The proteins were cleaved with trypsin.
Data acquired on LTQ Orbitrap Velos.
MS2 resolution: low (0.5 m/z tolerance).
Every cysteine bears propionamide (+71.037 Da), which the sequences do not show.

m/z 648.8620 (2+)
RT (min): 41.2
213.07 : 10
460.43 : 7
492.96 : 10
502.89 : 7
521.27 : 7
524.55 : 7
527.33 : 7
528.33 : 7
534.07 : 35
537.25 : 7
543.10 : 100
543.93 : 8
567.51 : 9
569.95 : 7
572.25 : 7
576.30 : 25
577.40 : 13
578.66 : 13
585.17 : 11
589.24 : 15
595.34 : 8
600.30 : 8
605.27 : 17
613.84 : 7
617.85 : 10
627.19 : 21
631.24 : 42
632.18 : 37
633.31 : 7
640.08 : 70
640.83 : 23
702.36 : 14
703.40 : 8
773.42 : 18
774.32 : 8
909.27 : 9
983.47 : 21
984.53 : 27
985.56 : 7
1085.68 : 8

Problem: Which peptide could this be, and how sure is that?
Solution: PDTPLALEANKK
Conf.: very strong, 99%
Not ruled out: none

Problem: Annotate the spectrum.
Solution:
ion	m/z
y10(2+)	543.10
precursor-H2O(2+)	640.08
precursor-NH3(2+)	640.83
y9	983.47
y7	773.42
y5	589.24
y6	702.36
b2	213.07
y7 13C	774.32
y6 13C	703.40
b6	595.34
y11(2+)	600.30
y4	460.43
y5-NH3	572.25